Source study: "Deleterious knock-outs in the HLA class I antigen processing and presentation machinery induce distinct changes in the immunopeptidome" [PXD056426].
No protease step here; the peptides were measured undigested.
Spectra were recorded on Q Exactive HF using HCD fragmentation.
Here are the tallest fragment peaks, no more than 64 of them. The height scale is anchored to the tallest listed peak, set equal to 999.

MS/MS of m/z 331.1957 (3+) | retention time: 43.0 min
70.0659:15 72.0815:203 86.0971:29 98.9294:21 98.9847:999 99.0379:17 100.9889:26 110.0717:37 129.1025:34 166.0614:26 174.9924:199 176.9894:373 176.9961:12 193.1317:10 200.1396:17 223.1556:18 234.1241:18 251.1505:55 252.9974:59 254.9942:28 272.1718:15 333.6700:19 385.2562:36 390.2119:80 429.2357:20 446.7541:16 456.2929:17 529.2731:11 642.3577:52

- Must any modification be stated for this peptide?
  No.

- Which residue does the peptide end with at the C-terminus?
  L/I = leucine or isoleucine.

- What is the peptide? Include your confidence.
  1) VLHGEAPRI | 99%

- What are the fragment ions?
  70.07 imm(P)
72.08 imm(V)
86.10 imm(L/I)
110.07 imm(H)
193.13 y3++
385.26 y3+
390.21 y7++
446.75 y8++
456.29 y4+
642.36 y6+

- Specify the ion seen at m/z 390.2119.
  The peak at m/z 390.2119 is the ion y7++, which here means the last 7 residues (HGEAPRI), charge 2+.

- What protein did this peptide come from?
  Eukaryotic translation initiation factor 3 subunit B (EIF3B, P55884), residues 579 to 587.

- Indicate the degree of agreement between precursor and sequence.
  theoretical_mz=331.1943; error=+4.2 ppm.

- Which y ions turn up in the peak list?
  y3, y4, y6, y7 and y8.